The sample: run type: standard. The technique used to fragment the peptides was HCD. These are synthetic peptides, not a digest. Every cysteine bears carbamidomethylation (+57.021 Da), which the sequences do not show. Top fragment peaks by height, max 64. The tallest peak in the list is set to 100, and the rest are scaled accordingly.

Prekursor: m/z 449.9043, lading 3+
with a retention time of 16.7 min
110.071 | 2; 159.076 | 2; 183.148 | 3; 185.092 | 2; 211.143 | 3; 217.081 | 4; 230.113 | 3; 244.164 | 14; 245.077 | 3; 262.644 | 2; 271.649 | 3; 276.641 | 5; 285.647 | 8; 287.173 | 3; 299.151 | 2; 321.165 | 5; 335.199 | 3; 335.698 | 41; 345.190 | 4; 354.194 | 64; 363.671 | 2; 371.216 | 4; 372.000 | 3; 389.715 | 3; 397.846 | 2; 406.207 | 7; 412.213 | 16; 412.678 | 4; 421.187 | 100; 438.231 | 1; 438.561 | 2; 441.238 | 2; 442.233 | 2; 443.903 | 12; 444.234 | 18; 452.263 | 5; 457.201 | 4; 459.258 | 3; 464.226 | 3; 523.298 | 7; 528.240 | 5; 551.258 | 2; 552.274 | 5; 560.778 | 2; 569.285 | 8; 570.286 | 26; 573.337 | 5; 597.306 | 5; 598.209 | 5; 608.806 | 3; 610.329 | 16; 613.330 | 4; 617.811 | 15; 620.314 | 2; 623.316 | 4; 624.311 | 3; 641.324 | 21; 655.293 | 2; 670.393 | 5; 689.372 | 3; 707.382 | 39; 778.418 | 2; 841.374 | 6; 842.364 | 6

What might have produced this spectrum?
LPSGSQAPSAAHPK [99%]

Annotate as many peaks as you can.
y7++ (354.194) | y7 (707.382) | b6 (570.286) | b7 (641.324) | parent-H2O+++ isotope (444.234) | y6 (610.329) | y13++ (617.811) | y2 (244.164) | parent-H2O+++ (443.903) | y12++ (569.285) | y5 (523.298) | internal PSGSQA (528.240) | y4 (452.263) | b6-H2O (552.274) | internal PSGSQ (457.201) | b7-H2O (623.316) | y7-H2O++ (345.190) | a7 (613.330) | internal PSAAH (464.226) | b2 (211.143) | y8++ (389.715) | y7-H2O (689.372) | a2 (183.148) | y13-H2O++ (608.806) | internal SAA (230.113) | y8 (778.418) | internal SA (159.076) | imm(H) (110.071) | b5 (442.233) | internal PS (185.092)

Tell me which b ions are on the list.
b2, b5, b6 and b7.

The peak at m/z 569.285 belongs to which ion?
You are looking at y12++ at m/z 569.285, which corresponds to the last 12 residues (SGSQAPSAAHPK), charge 2+.

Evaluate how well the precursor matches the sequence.
The calculated m/z comes out at 449.9054, for an error of -2.4 ppm.